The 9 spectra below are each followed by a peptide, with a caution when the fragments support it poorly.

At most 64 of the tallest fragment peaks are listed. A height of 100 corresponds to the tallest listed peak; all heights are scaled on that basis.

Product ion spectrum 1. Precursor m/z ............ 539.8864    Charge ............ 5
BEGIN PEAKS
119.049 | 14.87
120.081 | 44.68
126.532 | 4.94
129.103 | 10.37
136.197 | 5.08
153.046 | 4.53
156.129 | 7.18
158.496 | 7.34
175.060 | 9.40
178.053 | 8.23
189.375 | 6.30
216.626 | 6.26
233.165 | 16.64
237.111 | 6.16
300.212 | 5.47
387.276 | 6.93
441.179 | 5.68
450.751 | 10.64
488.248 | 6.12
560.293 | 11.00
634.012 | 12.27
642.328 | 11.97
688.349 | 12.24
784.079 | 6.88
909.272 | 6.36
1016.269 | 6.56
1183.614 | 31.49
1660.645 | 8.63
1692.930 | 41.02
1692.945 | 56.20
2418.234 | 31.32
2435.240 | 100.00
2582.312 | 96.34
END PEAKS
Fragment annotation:
560.293,y4
688.349,y5
450.751,y7(2+)
1183.614,y10
2435.240,y22
2582.312,y23
2418.234,y22-17
233.165,a2
120.081,immonium F
Call: LFASHSTIELPKGMPGEVLQHFTR
Confidence: 90%
Other possibilities: nothing close

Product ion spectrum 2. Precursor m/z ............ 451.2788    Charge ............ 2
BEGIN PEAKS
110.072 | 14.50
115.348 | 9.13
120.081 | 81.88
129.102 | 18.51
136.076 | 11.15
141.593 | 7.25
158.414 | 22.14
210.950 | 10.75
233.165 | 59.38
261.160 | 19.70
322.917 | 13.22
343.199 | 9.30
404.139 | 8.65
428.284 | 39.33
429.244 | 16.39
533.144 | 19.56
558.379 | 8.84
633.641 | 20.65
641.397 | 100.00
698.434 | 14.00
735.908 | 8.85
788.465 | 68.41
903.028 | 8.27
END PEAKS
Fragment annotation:
428.284,y4
641.397,y6
788.465,y7
261.160,b2
129.102,y1-18
233.165,a2
120.081,immonium F
Call: IFVNPAIK
Confidence: 90%
Other possibilities: nothing close

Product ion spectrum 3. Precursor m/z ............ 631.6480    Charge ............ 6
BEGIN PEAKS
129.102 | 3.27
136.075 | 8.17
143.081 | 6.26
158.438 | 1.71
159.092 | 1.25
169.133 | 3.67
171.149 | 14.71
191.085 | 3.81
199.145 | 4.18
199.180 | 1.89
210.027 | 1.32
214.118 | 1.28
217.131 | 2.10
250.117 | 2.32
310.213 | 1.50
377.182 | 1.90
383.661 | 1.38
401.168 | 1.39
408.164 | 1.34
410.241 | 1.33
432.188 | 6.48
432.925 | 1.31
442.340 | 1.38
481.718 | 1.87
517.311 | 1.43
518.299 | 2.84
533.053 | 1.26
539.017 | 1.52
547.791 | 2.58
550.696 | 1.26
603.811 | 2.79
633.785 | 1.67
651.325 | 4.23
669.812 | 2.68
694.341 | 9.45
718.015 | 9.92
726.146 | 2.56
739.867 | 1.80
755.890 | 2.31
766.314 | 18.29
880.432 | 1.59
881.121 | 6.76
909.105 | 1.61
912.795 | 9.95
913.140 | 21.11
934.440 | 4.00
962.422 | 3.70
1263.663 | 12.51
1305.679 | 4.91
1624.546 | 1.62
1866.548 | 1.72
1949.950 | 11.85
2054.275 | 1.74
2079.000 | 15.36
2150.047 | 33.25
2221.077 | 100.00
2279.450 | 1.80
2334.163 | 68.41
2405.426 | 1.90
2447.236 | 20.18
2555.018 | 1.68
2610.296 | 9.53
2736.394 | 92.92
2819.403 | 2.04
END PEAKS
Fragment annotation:
547.791,y9(2+)
1949.950,y17
2079.000,y18
2150.047,y19
2221.077,y20
2334.163,y21
2610.296,y23
1305.679,y23(2+)
766.314,b7
383.661,b7(2+)
432.188,b8(2+)
962.422,b9
481.718,b9(2+)
669.812,b12(2+)
2447.236,b23
603.811,y10-17(2+)
934.440,a9
143.081,AA internal
171.149,VV-28 internal
199.145,VV internal
214.118,VN internal
377.182,VNY internal
410.241,PVVN internal
136.075,immonium Y
Call: NADHAEQPVVNYLLAAEAAQQRGDEARANQHLER
Confidence: 90%
Other possibilities: nothing close

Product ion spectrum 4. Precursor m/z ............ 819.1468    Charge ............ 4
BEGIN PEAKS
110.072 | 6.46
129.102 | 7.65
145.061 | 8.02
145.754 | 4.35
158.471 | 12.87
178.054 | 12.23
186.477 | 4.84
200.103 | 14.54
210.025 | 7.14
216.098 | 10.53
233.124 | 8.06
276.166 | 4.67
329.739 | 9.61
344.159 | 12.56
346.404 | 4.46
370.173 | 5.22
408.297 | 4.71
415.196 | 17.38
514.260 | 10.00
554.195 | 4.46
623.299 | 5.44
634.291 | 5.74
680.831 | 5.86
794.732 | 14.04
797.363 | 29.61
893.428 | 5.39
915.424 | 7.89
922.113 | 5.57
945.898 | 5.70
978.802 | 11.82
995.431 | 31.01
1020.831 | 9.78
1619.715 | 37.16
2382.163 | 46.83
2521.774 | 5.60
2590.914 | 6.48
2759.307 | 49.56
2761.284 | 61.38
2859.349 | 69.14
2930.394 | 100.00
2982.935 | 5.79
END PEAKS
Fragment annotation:
276.166,y2
995.431,y9
623.299,y11(2+)
893.428,y16(2+)
2382.163,y21
794.732,y21(3+)
2859.349,y25
2930.394,y26
145.061,b2
216.098,b3
344.159,b4
415.196,b5
514.260,b6
680.831,b13(2+)
200.103,AQ internal
110.072,immonium H
Call: SGAQAVC(cam)FAPDKQQVDVINHLTGEAMTETR
Confidence: 90%
Other possibilities: nothing close

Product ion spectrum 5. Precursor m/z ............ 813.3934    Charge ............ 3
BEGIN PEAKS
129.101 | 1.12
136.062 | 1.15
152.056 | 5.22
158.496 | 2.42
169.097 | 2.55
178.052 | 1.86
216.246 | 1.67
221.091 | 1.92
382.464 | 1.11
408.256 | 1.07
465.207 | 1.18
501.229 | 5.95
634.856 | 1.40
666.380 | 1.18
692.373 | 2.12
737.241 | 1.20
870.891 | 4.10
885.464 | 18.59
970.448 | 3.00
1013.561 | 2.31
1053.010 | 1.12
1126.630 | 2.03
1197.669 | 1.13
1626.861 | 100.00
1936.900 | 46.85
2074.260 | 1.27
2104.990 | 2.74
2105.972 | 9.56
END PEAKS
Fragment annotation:
870.891,y16(2+)
1936.900,y18
2104.990,y20
221.091,b2
129.101,y1-18
Call: YGLPAPVGYAC(cam)TTPREAEEAASK
Confidence: 60%
Other possibilities: other (40%)

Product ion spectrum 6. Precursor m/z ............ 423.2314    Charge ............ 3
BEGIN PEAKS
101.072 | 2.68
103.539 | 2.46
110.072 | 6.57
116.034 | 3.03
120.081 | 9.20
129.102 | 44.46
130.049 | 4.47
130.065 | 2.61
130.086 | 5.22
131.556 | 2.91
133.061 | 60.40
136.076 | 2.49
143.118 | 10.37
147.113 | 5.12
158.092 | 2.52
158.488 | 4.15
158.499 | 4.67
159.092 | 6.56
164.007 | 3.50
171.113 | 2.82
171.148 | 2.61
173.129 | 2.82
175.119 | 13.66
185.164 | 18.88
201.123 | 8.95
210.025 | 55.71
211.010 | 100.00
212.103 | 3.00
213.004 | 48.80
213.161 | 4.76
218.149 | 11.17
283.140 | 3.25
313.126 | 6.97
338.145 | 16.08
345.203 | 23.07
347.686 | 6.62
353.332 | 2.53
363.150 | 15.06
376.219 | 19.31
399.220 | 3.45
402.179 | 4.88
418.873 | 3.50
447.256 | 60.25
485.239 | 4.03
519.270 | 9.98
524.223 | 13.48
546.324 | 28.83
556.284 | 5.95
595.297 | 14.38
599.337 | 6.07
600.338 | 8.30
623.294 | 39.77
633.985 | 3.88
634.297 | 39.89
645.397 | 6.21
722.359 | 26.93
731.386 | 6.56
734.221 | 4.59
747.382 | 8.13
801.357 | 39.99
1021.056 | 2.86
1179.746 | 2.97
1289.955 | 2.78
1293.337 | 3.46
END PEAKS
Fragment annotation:
147.113,y1
218.149,y2
376.219,y4
447.256,y5
546.324,y6
645.397,y7
338.145,b3
524.223,b4
623.294,b5
722.359,b6
129.102,y1-18
130.086,y1-17
201.123,y2-17
595.297,a5
110.072,immonium H
159.092,immonium W
Call: AEHWVVVAGTAK
Confidence: 99%
Other possibilities: nothing close

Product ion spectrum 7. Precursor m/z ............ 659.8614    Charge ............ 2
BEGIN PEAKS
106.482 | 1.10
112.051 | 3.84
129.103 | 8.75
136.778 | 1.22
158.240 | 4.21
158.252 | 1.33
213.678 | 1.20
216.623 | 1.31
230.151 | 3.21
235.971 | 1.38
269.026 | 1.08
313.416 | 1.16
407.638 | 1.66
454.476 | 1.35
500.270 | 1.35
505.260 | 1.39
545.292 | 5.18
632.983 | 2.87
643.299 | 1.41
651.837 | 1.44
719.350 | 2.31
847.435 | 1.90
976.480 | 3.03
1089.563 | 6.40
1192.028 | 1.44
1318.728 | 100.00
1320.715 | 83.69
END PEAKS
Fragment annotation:
505.260,y4
719.350,y6
847.435,y7
976.480,y8
1089.563,y9
545.292,y9(2+)
230.151,b2
500.270,b9-17(2+)
Call: TKLEKDVMAQR
Confidence: 90%
Other possibilities: nothing close

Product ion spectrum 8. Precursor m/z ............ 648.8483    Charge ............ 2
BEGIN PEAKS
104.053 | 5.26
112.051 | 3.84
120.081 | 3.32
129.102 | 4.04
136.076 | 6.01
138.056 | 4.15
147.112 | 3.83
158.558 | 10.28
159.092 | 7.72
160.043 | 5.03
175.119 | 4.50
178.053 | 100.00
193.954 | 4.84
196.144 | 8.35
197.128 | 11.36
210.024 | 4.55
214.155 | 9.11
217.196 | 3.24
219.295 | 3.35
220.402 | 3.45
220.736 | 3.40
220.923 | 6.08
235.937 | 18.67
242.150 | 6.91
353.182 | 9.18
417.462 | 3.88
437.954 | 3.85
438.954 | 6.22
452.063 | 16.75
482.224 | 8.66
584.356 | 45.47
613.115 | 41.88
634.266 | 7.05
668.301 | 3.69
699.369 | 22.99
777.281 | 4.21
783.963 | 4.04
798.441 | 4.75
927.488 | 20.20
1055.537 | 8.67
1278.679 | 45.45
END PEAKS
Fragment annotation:
175.119,y1
584.356,y6
699.369,y7
798.441,y8
927.488,y9
1055.537,y10
242.150,b2
353.182,b3-17
482.224,b4-17
214.155,a2
Call: QLQEVDPVAAAR
Confidence: 99%
Other possibilities: nothing close

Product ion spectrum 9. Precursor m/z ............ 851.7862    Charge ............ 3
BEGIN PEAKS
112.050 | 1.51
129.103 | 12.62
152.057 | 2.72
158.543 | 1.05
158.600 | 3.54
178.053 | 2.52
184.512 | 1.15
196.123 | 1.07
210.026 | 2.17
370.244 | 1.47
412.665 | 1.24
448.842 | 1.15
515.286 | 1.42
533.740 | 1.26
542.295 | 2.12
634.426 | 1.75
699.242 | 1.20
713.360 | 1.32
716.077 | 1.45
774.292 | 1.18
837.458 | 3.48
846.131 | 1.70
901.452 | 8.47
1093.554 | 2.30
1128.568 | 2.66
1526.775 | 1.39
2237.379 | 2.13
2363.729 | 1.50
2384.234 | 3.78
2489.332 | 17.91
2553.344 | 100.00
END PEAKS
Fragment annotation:
901.452,y8
515.286,y9(2+)
370.244,b4
542.295,b6
837.458,y8-64
2553.344,parent
Call: GLKAGDQIQSGVDAAIKPGNTLPM(ox)R
Confidence: 60%
Other possibilities: other (40%)

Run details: Organism: Escherichia coli. Proteins were subjected to digestion with trypsin. Spectra from Q Exactive Plus. Note that fragments of known charge are reported as if singly charged.